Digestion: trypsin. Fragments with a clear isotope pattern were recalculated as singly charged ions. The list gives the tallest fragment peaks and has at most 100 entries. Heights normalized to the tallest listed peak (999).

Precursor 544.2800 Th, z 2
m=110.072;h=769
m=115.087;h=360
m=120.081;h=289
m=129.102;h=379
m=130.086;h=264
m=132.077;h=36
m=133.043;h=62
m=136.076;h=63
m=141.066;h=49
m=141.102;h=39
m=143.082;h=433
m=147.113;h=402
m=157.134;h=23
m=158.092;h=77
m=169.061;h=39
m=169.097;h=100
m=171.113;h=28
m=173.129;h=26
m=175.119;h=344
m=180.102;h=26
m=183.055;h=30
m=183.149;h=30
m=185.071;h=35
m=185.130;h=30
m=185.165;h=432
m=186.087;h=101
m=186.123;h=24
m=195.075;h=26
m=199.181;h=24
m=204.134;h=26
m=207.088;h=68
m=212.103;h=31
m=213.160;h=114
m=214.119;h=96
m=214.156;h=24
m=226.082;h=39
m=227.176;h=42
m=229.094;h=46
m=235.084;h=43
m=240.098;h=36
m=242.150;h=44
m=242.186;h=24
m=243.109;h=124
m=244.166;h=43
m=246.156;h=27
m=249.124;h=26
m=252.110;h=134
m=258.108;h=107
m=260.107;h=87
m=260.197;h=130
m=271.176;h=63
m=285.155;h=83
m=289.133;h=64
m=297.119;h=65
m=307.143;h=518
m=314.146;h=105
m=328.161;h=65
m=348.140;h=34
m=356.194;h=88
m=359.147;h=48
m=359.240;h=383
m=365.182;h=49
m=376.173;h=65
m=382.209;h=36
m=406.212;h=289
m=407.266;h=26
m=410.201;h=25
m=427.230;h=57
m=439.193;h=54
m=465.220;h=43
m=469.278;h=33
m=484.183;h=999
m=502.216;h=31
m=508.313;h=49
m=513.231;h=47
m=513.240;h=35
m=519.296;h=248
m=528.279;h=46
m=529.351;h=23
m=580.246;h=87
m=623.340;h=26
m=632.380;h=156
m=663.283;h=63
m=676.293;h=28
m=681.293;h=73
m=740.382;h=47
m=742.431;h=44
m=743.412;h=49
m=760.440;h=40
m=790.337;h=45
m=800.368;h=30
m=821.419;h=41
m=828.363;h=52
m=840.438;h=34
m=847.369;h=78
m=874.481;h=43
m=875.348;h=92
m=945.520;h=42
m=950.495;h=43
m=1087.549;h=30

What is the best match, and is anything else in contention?
HNNVDTFLK
Confidence in the match: 99%

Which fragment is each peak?
110.072 is Imm-H, 120.081 is Imm-F, 129.102 is y1-H2O, 130.086 is y1-NH3, 147.113 is y1, 235.084 is b2-NH3, 242.186 is y2-H2O, 252.110 is b2, 260.197 is y2, 328.161 is NNV internal, 348.140 is b3-H2O, 407.266 is y3, 465.220 is b4, 508.313 is y4, 580.246 is b5, 623.340 is y5, 663.283 is b6-H2O, 681.293 is b6, 800.368 is a7, 828.363 is b7, 950.495 is y8, 1087.549 is prec

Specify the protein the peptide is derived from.
SFRICE_007904 (SFRICE_007904, A0A2H1VU82, Spodoptera frugiperda), residues 232 to 240 (shared; other genes: 1).

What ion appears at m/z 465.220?
m/z 465.220 is identified as b4, representing the first 4 residues (HNNV), charge 1+.

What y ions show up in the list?
y1, y2, y3, y4, y5 and y8.